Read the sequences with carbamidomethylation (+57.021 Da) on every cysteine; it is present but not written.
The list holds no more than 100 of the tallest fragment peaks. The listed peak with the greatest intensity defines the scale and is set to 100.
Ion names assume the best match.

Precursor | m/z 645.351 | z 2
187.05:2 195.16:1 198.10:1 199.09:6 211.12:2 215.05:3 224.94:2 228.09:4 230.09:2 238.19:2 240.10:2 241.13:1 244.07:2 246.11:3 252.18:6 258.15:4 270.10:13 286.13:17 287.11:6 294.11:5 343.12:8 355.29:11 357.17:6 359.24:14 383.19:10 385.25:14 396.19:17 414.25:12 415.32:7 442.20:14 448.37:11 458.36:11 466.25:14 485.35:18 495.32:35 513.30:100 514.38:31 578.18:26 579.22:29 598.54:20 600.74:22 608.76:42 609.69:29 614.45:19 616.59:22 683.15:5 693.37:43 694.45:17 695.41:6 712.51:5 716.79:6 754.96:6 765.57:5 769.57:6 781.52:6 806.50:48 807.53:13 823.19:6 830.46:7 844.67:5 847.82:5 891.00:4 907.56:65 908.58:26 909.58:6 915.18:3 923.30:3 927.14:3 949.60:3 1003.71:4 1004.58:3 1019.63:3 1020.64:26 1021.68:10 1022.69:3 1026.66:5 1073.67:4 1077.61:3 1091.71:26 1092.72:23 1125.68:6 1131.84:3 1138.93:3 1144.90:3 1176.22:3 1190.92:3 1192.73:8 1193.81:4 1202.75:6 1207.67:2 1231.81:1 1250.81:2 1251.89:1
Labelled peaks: y2 = 246.11; y7 = 693.37; y8 = 806.50; y9 = 907.56; y10 = 1020.64; y11 = 1091.71; y12 = 1192.73; b2 = 199.09; b3 = 270.10; b4 = 383.19; b7 = 712.51; y11-H2O = 1073.67; b3-H2O = 252.18; b5-H2O = 466.25; b8-H2O = 781.52; b11-H2O = 1026.66; b12-H2O = 1125.68; a4 = 355.29; y8 M+1 = 807.53; y9 M+1 = 908.58; y10 M+1 = 1021.68; y12 M+1 = 1193.81
Proposed sequence: PTALTIDSSSAVK (prob. 99%)
Modified residues: none
Calculated monoisotopic mass: 1288.6874 Da
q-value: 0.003
Precursor neutral mass: 1288.687 Da
Peptide ends: one end was not made by the enzyme

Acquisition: Material from Populus tremula x Populus alba was analysed. The study asks whether poplar LYM2 paralogs and PcLYM2-2 splice variants are made as proteins and bind chitin. Leaf protein extracts of soil-grown grey poplar were enriched on chitin magnetic beads, and the pull-downs were separated by SDS-PAGE, digested in-gel and analysed by LC-MS/MS; there is no control group. The sample: strain: INRA 717-1B4; material: leaf; extract: chitin bead affinity pull-down, SDS-PAGE gel slice in-gel tryptic digest. Enzyme: trypsin. MS instrument: LTQ Orbitrap Velos. Fragment tolerance: 0.5 m/z.